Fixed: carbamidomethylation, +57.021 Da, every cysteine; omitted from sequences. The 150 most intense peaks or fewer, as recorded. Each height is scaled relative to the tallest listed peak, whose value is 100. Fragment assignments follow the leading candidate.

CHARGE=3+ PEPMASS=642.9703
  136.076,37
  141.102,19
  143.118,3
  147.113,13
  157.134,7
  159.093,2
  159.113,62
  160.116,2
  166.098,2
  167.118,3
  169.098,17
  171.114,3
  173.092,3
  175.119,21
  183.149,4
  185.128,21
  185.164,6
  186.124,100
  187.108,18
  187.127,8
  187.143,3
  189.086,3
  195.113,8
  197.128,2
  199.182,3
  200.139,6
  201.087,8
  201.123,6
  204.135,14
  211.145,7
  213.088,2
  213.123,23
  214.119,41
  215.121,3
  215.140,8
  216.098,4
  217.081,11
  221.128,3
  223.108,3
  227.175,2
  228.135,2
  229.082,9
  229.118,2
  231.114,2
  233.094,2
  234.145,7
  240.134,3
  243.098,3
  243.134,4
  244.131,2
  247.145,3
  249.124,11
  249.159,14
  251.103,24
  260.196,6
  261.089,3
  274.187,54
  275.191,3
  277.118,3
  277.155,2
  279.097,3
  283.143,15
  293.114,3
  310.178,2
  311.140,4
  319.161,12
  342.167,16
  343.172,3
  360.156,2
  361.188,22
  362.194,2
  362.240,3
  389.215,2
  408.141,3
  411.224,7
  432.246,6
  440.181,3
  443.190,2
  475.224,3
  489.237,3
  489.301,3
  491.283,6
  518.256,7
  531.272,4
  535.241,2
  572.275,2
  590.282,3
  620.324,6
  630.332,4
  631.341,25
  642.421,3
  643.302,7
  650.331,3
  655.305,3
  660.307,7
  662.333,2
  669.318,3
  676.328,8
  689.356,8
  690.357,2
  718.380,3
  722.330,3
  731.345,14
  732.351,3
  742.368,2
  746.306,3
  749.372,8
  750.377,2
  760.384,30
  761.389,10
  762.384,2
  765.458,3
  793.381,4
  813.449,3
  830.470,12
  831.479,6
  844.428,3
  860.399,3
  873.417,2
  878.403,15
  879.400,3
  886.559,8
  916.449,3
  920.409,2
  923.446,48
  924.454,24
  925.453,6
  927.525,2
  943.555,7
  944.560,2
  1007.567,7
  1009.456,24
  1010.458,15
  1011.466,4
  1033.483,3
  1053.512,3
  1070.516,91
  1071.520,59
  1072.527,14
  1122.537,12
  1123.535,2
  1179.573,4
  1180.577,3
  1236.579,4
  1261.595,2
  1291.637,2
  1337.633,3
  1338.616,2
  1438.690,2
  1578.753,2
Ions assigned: 147.113 = y1 +K; 234.145 = y2 +S; 362.240 = y3 +K; 491.283 = y4 +E; 620.324 = y5 +E; 749.372 = y6 +E; 878.403 = y7 +E; 1009.456 = y8 +M; 1122.537 = y9 +L; 1236.579 = y10 +N; 1337.633 = y11 +T; 669.318 = y11²⁺; 1438.690 = y12 +T; 793.381 = y13²⁺ +F; 213.123 = b2 +[+42.0106]-VA; 342.167 = b3 +E; 489.237 = b4 +F; 590.282 = b5 +T; 860.399 = y7-H2O; 660.307 = y11-H2O²⁺; 195.113 = b2-H2O; 572.275 = b5-H2O; 185.128 = a2; 343.172 = b3 M+1; 750.377 = y6 M+1; 879.400 = y7 M+1; 1010.458 = y8 M+1; 1011.466 = y8 M+2; 1123.535 = y9 M+1
Top candidate: [+42.0106]-VAEFTTNLMEEEEKSK
Conf.: highly likely
Not ruled out: none close
Elemental formula: C82H131N19O32S
Monoisotopic mass: 1925.8928 Da
Mass error: -1.9 ppm
Explained intensity: 16%
Cleavages seen: 14 of 15
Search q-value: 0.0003
Taxon: Mus musculus
Neutral mass: 1925.889 Da

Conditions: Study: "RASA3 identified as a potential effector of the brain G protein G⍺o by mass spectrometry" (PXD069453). Species: Mus musculus. Experimental condition: material: whole brain lysate immunoprecipitate; treatment: anti-Gαo IP, GTPγS; dose: 100 µM nucleotide; extract: gel plug in-gel tryptic digest. Digested with trypsin. Run on Q Exactive Plus, fragmented with HCD.